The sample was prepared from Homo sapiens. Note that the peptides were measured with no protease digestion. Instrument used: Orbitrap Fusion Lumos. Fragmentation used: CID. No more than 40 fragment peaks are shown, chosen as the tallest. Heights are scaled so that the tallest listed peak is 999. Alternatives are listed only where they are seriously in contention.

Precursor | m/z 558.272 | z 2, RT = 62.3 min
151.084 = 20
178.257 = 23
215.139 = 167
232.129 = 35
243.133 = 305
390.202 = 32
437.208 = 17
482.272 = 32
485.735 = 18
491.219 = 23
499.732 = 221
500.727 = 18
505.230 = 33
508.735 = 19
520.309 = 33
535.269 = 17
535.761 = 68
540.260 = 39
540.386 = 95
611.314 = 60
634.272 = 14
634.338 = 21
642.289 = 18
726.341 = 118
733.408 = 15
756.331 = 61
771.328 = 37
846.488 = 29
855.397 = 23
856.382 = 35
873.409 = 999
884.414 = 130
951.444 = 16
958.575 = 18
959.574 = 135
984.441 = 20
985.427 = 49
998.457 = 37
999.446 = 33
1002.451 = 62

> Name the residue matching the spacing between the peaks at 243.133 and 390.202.
The gap amounts to 147.069; the matching residue is phenylalanine (F) at residue mass 147.068.

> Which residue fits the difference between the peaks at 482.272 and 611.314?
Observed 129.042, residue mass 129.043, matched to glutamate (E).

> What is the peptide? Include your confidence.
1) IEFDEHINV [99%]

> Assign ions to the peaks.
873.409  y7
243.133  b2
499.732  b8(2+)
215.139  a2
884.414  b7
726.341  y6
1002.451  y8
611.314  y5
985.427  y8-17
771.328  b6
998.457  b8
856.382  y7-17
232.129  y2
505.230  b4
482.272  y4
390.202  b3
491.219  b8-17(2+)
855.397  y7-18
984.441  y8-18
437.208  y7(2+)
634.272  b5

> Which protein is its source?
Fermitin family homolog 3 (FERMT3, Q86UX7), residues 611 to 619.

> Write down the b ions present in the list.
b2, b3, b4, b5, b6, b7 and b8.

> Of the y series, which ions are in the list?
y2, y4, y5, y6, y7 and y8.